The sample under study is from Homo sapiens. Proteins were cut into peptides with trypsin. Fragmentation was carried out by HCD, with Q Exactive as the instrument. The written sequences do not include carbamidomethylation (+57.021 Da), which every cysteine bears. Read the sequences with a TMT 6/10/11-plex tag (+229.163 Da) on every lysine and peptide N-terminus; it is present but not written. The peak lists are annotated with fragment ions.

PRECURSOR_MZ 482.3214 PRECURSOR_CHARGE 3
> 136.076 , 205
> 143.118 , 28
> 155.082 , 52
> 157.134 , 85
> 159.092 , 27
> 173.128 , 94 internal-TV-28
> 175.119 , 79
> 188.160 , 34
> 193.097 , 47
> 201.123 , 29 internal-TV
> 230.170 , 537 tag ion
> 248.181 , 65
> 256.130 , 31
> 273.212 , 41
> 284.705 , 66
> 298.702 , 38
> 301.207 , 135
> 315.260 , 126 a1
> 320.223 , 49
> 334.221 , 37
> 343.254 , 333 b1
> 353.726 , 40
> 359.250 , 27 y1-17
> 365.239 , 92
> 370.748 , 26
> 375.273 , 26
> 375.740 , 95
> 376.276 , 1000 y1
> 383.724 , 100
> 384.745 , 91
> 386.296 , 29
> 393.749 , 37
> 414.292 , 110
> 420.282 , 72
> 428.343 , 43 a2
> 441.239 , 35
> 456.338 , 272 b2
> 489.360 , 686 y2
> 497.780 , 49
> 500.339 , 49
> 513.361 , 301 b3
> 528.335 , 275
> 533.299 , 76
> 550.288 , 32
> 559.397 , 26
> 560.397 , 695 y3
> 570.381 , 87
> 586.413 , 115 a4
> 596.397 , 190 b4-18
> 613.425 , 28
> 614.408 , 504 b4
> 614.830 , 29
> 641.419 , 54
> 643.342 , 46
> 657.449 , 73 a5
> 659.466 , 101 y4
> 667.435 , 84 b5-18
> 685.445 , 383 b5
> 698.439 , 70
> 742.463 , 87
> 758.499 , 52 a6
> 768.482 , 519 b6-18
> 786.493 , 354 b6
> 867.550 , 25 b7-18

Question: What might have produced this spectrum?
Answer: LIGTATVALK
P(correct): 0.99

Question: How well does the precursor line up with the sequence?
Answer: theoretical_mz=482.3216; error=-0.5 ppm.

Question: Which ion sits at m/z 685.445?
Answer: The peak at m/z 685.445 is b5: the first 5 residues (LIGTA), charge 1+.